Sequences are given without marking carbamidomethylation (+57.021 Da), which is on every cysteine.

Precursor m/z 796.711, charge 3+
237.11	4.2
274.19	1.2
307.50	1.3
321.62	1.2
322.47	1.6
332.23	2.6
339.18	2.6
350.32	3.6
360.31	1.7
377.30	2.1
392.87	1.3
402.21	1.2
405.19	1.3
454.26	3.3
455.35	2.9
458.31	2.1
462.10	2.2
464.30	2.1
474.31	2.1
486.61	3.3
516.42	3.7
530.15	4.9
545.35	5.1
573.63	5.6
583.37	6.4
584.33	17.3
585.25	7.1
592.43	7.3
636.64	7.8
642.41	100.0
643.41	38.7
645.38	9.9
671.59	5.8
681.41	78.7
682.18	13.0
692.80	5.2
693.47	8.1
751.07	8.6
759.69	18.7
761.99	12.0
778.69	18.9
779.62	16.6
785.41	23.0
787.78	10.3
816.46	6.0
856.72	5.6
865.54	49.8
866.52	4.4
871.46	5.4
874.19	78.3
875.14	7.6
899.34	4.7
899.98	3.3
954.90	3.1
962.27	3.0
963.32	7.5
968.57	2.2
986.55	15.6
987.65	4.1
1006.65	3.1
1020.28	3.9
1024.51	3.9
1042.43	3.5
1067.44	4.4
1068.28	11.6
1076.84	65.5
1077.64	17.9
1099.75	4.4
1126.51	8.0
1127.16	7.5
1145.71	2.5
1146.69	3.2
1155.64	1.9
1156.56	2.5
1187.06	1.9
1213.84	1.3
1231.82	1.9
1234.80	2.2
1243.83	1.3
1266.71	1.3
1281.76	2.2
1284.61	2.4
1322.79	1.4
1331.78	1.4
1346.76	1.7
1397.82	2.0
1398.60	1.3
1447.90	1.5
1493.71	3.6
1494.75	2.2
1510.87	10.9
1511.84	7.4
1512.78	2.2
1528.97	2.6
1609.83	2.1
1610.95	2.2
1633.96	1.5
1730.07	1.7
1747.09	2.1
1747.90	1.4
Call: HVLIEMHGNNGSIDNDPPAAMR (99%)
Intensity explained: 45%
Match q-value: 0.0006
Observed mass: 2387.111 Da
What each peak is: y3 at 377.30 | y5 at 545.35 | y6 at 642.41 | y8 at 871.46 | y9 at 986.55 | y18++ at 963.32 | y20++ at 1076.84 | y21++ at 1126.51 | b2 at 237.11 | b3 at 350.32 | b5 at 592.43 | b9++ at 516.42 | b10 at 1145.71 | b12++ at 645.38 | b14++ at 759.69 | b15++ at 816.46 | b16++ at 874.19 | b19++ at 1006.65 | b3-H2O at 332.23 | y21+++ or b14-NH3++ at 751.07 | y6 M+1 at 643.41 | y9 M+1 at 987.65

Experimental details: This one is from Staphylococcus aureus subsp. aureus str. Newman. Recorded for this sample: strain: Newman; material: cells; medium: chemically defined medium without methionine; treatment: methionine addition after methionine deprivation; dose: 10 mM methionine. Protease used: trypsin. Fragment masses are of low resolution, good to about 0.5 m/z.